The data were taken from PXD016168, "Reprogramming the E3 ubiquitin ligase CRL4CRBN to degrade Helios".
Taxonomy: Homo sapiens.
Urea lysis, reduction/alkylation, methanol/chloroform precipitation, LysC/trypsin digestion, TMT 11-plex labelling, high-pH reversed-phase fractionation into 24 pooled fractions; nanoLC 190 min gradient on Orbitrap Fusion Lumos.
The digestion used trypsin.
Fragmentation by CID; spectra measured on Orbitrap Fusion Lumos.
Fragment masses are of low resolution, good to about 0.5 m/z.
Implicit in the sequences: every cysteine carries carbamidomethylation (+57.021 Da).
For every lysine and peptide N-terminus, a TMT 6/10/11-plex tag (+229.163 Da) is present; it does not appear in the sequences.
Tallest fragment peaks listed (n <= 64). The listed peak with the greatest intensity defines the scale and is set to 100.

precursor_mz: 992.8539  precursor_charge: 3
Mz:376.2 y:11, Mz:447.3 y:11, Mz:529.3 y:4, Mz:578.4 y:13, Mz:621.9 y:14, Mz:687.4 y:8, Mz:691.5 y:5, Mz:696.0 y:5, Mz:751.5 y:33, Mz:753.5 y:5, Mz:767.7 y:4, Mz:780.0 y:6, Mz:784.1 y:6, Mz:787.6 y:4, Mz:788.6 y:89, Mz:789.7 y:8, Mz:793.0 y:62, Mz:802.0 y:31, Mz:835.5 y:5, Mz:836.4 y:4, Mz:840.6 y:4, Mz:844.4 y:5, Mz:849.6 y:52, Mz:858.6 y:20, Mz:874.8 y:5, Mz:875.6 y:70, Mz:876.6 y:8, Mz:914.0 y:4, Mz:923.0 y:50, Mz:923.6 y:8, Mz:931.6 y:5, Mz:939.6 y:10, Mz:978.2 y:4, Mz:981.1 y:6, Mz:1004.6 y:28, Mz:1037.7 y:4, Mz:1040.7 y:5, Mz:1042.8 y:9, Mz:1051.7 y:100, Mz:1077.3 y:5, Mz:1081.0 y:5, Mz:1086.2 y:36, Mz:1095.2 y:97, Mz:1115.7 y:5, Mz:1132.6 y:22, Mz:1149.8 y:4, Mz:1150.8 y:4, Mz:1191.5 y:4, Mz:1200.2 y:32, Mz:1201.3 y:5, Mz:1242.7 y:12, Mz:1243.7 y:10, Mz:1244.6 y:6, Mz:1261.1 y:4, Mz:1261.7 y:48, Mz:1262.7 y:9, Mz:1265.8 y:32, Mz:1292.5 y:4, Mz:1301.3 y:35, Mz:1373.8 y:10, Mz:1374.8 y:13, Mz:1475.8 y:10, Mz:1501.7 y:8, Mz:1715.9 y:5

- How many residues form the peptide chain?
  It has 23 residues.

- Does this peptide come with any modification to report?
  None to report.

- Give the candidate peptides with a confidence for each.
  {"SVISHSVTSDMQTIEQESPIMAK": "99%"}

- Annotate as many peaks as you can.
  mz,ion
376.2,y1
447.3,y2
529.3,b3
578.4,y3
621.9,b10++
687.4,b11++
691.5,y4
751.5,b12++
753.5,b5
788.6,y5
789.7,y5 13C
793.0,b13-H2O++
802.0,b13++
840.6,b6
849.6,b14-H2O++
858.6,b14++
875.6,y6
876.6,y6 13C
914.0,b15-H2O++
923.0,b15++
939.6,b7
978.2,b16-H2O++
1004.6,y7
1040.7,b8
1042.8,b17-H2O++
1051.7,b17++
1086.2,b18-H2O++
1095.2,b18++
1115.7,y8-NH3
1132.6,y8
1200.2,b20++
1242.7,b10
1261.7,y9
1262.7,y9 13C
1265.8,b21++
1301.3,b22++
1373.8,b11
1374.8,y10
1475.8,y11
1501.7,b12
1715.9,b14

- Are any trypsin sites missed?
  No missed cleavages.

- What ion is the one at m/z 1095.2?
  Ion b18++ is the peak at m/z 1095.2: the first 18 residues (SVISHSVTSDMQTIEQES), charge 2+.

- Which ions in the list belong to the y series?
  y1, y2, y3, y4, y5, y6, y7, y8, y9, y10 and y11.

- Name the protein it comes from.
  ADP-ribosylation factor GTPase-activating protein 3 (ARFGAP3, Q9NP61), residues 314 to 336.